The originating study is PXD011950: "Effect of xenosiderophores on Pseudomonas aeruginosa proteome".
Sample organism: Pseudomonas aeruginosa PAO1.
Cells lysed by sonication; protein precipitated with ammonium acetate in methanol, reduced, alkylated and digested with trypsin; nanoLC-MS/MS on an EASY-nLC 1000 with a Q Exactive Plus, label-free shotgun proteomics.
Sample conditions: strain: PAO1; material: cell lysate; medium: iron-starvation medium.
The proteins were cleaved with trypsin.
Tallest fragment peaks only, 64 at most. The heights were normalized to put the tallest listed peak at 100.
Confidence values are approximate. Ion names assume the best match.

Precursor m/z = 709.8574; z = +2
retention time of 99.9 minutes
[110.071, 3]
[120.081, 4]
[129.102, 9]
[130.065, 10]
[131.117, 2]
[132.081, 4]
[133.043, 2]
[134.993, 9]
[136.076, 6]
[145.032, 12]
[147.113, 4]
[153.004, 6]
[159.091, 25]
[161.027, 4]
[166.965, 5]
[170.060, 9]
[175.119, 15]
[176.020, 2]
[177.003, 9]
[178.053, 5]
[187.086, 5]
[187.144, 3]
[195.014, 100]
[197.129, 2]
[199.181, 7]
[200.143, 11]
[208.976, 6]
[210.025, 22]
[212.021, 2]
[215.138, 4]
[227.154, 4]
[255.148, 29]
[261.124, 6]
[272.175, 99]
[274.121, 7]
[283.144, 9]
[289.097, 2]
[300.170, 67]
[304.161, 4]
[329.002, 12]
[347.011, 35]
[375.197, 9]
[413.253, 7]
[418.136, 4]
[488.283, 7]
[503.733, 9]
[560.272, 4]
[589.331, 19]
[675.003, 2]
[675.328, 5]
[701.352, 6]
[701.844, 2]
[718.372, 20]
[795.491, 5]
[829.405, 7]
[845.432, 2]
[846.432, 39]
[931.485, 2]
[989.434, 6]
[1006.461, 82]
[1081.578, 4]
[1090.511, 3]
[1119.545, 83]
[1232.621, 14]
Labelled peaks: 175.119 [y1 +R], 304.161 [y2 +E], 375.197 [y3 +A], 488.283 [y4 +L], 589.331 [y5 +T], 718.372 [y6 +E], 846.432 [y7 +Q], 1006.461 [y8 +C[Carbamidomethyl]], 503.733 [y8^2], 1119.545 [y9 +I], 560.272 [y9^2], 1232.621 [y10 +L], 300.170 [b2 +WL], 413.253 [b3 +I], 829.405 [y7-17], 989.434 [y8-17], 272.175 [a2], 187.144 [internal-TL-28], 197.129 [internal-TL-18], 215.138 [internal-TL], 274.121 [internal-IC[Carbamidomethyl]], 289.097 [internal-C[Carbamidomethyl]Q], 418.136 [internal-C[Carbamidomethyl]QE], 133.043 [immonium C(cam)], 159.091 [immonium W]
Sequence: WLIC[Carbamidomethyl]QETLAER
ID confidence: very high, 99%
Modifications: carbamidomethylation on C4
Chemical formula: C62H99N17O19S
Bonds covered: 10 of 10
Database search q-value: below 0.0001
Taxon: Pseudomonas aeruginosa